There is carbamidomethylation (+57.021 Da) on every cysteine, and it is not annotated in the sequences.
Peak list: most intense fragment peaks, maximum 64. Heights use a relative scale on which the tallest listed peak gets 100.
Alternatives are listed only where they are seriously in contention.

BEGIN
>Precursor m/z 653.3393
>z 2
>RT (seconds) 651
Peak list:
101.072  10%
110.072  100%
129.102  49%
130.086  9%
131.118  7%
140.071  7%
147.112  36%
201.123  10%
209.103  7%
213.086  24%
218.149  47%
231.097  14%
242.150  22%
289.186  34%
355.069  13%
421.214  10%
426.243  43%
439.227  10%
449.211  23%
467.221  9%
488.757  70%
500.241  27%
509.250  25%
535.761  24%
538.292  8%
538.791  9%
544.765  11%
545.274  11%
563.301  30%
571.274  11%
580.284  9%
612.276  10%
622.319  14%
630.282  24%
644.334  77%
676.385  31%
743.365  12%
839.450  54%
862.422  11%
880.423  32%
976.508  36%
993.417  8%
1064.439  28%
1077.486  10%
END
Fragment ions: 110.072 -> immonium H, 129.102 -> y1-H2O, 130.086 -> y1-NH3, 147.112 -> y1, 201.123 -> y2-NH3, 209.103 -> int(HA), 213.086 -> b2-H2O, 218.149 -> y2, 231.097 -> b2, 289.186 -> y3, 426.243 -> y4, 439.227 -> a4, 449.211 -> b4-H2O, 467.221 -> b4, 488.757 -> y8++, 500.241 -> b8-H2O++, 509.250 -> b8++, 535.761 -> b9-H2O++, 538.292 -> y9++, 538.791 -> y9++ iso1, 544.765 -> b9++, 563.301 -> y5, 571.274 -> b10-H2O++, 580.284 -> b10++, 612.276 -> b5-H2O, 630.282 -> b5, 644.334 -> precursor-H2O++, 676.385 -> y6, 743.365 -> b6, 839.450 -> y7, 862.422 -> b7-H2O, 880.423 -> b7, 976.508 -> y8
Peptide matches: {"ETVHYLHHAAK": 0.99}
Formula: C59H88N18O16; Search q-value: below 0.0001

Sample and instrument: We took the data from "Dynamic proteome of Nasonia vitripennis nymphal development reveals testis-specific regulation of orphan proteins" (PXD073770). organism=Nasonia vitripennis. The sample was digested using trypsin. For these measurements the instrument was Q Exactive HF.